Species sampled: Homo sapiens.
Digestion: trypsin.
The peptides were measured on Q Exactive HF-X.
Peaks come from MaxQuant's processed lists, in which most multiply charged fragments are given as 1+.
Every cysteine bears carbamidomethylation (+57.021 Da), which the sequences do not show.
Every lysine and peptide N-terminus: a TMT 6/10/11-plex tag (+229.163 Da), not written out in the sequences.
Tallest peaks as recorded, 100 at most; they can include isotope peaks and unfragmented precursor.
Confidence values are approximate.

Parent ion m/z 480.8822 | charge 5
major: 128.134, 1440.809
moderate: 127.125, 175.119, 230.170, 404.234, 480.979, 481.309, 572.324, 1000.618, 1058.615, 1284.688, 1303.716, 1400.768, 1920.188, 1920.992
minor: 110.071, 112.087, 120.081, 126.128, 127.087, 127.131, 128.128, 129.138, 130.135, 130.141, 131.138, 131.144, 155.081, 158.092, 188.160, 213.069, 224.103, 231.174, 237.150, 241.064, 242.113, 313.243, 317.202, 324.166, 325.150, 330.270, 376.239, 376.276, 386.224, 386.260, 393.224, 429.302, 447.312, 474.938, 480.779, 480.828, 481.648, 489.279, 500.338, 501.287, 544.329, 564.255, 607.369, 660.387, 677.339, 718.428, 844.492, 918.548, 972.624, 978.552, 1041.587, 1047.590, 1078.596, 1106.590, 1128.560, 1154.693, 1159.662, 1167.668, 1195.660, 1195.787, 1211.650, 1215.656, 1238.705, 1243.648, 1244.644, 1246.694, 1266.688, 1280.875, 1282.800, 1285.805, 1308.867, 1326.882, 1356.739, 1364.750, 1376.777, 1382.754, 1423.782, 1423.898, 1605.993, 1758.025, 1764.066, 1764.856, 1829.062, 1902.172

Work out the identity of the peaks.
immonium R-NH3 112.087, reporter 126.128, reporter 127.125, reporter 127.131, reporter 128.128, reporter 128.134, reporter 129.138, reporter 130.135, reporter 130.141, reporter 131.138, reporter 131.144, int PGS-H2O 224.103, tag ion 230.170, tag ion iso1 231.174, int PGS 242.113, b1 317.202, a2 376.239, y1 376.276, b2-H2O 386.224, b2 404.234, y2-H2O 429.302, y2 447.312, int AAK 500.338, b3 501.287, a4 544.329, b4 572.324, y5 718.428, a6 972.624, b6 1000.618, y8-NH3 1041.587, y8 1058.615, b8 1154.693, y9 1159.662, y10 1246.694, y11 1303.716, y12-H2O 1382.754, y12 1400.768, y13 1758.025, y14 1829.062

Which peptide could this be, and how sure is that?
SSPAAKPGSTPSRPSSAK - 99%